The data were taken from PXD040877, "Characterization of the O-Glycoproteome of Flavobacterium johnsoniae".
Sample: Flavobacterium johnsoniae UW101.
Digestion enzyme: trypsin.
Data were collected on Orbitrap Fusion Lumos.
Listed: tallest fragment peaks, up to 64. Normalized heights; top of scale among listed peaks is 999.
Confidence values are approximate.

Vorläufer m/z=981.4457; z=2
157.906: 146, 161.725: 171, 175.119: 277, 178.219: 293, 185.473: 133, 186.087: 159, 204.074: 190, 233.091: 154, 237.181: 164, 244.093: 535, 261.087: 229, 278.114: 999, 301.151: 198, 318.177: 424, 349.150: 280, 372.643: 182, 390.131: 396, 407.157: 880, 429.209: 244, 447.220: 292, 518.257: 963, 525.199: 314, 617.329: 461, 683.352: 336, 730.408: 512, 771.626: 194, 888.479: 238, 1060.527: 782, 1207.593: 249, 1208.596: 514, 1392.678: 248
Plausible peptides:
* YNEYGQFN[Deamidated]GSALVAENGK (prob. 0.95)
Modified residues: deamidation on N8
Calculated monoisotopic mass: 1960.8803 Da
Intensity explained: 72%
Backbone bonds with an ion: 11 of 17
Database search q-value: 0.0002
Source protein: Beta-lactamase peptidase family S12 (Fjoh_0500, A5FMN5)
Residues: 37-54
Neutral mass: 1960.877 Da
Assigned peaks: 186.087 internal-GQ, 244.093 internal-NE, 261.087 b_2-NH3, 278.114 b_2, 301.151 y_3-NH3, 318.177 y_3, 349.150 internal-YGQ, 390.131 b_3-NH3, 407.157 b_3, 429.209 y_4-H2O, 447.220 y_4, 518.257 y_5, 617.329 y_6, 730.408 y_7, 888.479 y_9, 1060.527 y_11, 1207.593 y_12, 1392.678 y_14